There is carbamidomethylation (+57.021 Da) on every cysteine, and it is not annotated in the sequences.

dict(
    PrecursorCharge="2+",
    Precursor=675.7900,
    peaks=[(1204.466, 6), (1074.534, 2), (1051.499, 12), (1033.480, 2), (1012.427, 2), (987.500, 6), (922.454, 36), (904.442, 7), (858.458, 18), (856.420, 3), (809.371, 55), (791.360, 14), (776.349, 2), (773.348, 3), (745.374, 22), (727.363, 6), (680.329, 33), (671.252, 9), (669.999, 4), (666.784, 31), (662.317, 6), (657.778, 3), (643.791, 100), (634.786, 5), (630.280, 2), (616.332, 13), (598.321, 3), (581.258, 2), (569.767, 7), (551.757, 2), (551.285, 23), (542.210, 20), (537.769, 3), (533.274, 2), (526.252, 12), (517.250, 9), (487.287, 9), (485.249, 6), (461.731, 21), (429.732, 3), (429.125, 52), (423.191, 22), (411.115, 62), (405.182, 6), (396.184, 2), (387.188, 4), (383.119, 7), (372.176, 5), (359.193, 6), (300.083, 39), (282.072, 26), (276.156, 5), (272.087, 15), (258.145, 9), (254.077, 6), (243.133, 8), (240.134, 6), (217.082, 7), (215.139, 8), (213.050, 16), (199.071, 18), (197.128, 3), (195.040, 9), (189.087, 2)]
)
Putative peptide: DN[-17.0265]SELEEKM[+15.9949]EK
Estimated probability: 0.75
Explained peaks: 189.087 [int SE-CO] | 195.040 [b2-H2O] | 199.071 [int SE-H2O] | 213.050 [b2] | 215.139 [int EL-CO] | 217.082 [int SE] | 243.133 [int EL] | 258.145 [y2-H2O] | 272.087 [a3] | 276.156 [y2] | 282.072 [b3-H2O] | 300.083 [b3] | 359.193 [y3-CH4SO] | 372.176 [int ELE] | 387.188 [int EEK] | 396.184 [y6-H2O++] | 405.182 [y3-H2O] | 411.115 [b4-H2O] | 423.191 [y3] | 429.125 [b4] | 429.732 [y7-CH4SO++] | 461.731 [y7++] | 487.287 [y4-CH4SO] | 517.250 [y8-H2O++] | 526.252 [y8++] | 533.274 [y4-H2O] | 537.769 [y9-CH4SO++] | 542.210 [b5] | 551.285 [y4] | 569.767 [y9++] | 616.332 [y5-CH4SO] | 643.791 [p-CH4SO++] | 662.317 [y5-H2O] | 666.784 [p-H2O++] | 671.252 [b6] | 680.329 [y5] | 745.374 [y6-CH4SO] | 791.360 [y6-H2O] | 809.371 [y6] | 858.458 [y7-CH4SO] | 904.442 [y7-H2O] | 922.454 [y7] | 987.500 [y8-CH4SO] | 1033.480 [y8-H2O] | 1051.499 [y8] | 1074.534 [y9-CH4SO] | 1204.466 [b10]

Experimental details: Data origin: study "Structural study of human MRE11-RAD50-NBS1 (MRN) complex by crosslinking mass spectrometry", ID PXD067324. Sample: Homo sapiens. Sample details: material: purified recombinant MRN complex with ATM and DNA; strain: Expi293F (expression host); treatment: BS3 crosslinking with 80 bp dsDNA, ATP and ATM; extract: in-gel trypsin digest. Protease for the digest: trypsin. Mass spectrometer: Orbitrap Exploris 480. Note that fragments of known charge are reported as if singly charged.